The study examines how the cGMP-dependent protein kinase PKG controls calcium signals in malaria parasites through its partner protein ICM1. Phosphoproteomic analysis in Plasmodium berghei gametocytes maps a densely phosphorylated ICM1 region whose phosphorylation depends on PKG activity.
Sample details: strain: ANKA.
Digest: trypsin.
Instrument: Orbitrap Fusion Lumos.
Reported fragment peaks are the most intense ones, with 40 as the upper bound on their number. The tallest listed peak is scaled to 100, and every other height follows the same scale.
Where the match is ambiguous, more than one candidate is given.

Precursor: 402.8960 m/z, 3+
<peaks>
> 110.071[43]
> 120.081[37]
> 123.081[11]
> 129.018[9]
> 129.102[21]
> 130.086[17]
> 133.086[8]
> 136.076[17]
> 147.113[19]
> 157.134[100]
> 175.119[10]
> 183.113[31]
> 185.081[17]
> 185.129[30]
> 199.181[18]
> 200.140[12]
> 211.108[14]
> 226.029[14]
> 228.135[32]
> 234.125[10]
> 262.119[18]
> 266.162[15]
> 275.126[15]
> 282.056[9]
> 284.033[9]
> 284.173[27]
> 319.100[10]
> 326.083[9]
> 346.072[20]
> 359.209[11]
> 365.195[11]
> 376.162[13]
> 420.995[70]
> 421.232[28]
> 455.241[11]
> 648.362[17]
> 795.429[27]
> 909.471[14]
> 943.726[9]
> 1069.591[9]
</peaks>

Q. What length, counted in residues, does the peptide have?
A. It has 10 residues.

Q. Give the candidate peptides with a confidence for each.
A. ALLNFNLHHK
Reliability: 0.99

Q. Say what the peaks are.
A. {"157.13": "a2", "110.07": "immonium H", "120.08": "immonium F", "228.14": "internal LN", "185.13": "b2", "421.23": "y3", "284.17": "y2", "795.43": "y6", "129.10": "y1-H2O", "147.11": "y1", "262.12": "internal NF", "130.09": "y1-NH3", "648.36": "y5", "266.16": "y2-H2O", "275.13": "internal HH", "909.47": "y7", "376.16": "internal NFN", "200.14": "internal LN-CO", "455.24": "y7++", "365.20": "internal NLH", "234.13": "internal NF-CO"}

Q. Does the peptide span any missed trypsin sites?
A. Count: 0.

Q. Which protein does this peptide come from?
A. Protein transport protein SEC7, putative (PBANKA_1306800, A0A509ARA7), residues 2584 to 2593.